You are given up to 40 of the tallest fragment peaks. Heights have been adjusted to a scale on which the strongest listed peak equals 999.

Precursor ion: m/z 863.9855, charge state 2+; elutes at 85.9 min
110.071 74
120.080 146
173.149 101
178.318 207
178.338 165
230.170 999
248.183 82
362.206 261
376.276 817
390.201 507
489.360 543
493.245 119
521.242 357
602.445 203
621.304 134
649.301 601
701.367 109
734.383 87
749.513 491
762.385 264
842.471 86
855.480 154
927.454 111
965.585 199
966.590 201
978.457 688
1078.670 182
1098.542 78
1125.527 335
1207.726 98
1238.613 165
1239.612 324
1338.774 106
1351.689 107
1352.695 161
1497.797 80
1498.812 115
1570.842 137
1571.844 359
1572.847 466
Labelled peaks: y1 +K[TMT6plex] 376.28, y2 +L 489.36, y3 +I 602.45, y4 +F 749.51, y6 +TD 965.59, y7 +L 1078.67, b1 +[TMT6plex]-C[Carbamidomethyl] 390.20, b2 +M 521.24, b3 +Q 649.30, b4 +L 762.39, b6 +TD 978.46, b7 +F 1125.53, b8 +I 1238.61, b9 +L 1351.69, a1 362.21, a2 493.25, a3 621.30, prec-NH3++ 855.48, Imm-F 120.08, intact tag 230.17, y6 iso1 966.59, b9 iso1 1352.70
Shortlist:
1. [TMT6plex]-C[Carbamidomethyl]MQLTDFILK[TMT6plex] (0.99)
PTMs: a TMT 6/10/11-plex tag on the N-terminus, carbamidomethylation on C1 and a TMT 6/10/11-plex tag on K10
Error: +0.1 ppm
Backbone bonds with an ion: 8 of 9
Order taken from the database: T5-D6

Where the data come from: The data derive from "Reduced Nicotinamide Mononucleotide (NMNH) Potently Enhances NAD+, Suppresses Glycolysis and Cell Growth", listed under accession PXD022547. The sample derives from Homo sapiens. Sample details: material: cultured cells. Protease: trypsin. Precursors were fragmented using HCD; instrument: Orbitrap Fusion Lumos.